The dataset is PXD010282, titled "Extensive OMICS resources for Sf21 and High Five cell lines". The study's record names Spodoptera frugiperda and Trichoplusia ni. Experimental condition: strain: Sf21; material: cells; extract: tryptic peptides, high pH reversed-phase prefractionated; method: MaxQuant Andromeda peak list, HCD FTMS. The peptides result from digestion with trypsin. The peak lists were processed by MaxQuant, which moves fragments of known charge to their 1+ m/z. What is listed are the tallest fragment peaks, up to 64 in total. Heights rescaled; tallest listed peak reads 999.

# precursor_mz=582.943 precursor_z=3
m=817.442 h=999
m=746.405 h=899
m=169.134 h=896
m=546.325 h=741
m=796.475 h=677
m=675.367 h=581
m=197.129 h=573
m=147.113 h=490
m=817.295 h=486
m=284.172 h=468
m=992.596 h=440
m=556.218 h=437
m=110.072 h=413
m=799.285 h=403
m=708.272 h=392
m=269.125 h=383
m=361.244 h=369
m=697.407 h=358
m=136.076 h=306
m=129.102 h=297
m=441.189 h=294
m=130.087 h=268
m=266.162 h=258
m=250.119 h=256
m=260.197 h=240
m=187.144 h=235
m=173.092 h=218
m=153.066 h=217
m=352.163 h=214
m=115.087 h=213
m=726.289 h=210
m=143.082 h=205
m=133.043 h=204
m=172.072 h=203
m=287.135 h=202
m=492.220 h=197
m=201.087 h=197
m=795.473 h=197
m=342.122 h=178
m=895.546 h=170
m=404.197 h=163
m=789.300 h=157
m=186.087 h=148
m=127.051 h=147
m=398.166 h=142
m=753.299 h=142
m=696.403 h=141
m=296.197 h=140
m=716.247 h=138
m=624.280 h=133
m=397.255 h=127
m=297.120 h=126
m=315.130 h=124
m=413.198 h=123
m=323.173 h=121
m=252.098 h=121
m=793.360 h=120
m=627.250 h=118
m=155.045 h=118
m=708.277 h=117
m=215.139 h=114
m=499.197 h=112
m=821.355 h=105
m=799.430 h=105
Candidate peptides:
1. GM(+15.99)HVDC(+57.02)TLAAEGQTLK, 0.99
PTMs: oxidation on M2 and carbamidomethylation on C6
Chemical formula: C71H119N21O26S2
Calculated mass: 1745.8077 Da
Share of listed intensity explained: 52%
Bonds covered: 12 of 15
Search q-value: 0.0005
Fragment ions: 110.072 immonium H | 129.102 y1-H2O | 130.087 y1-NH3 | 133.043 immonium C(cam) | 147.113 y1 | 260.197 y2 | 269.125 internal-GQT-H2O | 287.135 internal-GQT | 297.120 internal-EGQ-H2O | 315.130 internal-EGQ | 342.122 b3 | 352.163 internal-HVD | 361.244 y3 | 413.198 a4 | 441.189 b4 | 492.220 b5-CH4SO | 499.197 internal-M(+15.99)HVD | 546.325 y5 | 556.218 b5 | 675.367 y6 | 716.247 b6 | 746.405 y7 | 753.299 b7-CH4SO | 789.300 a7 | 799.285 b7-H2O | 799.430 y8-H2O | 817.295 b7 | 817.442 y8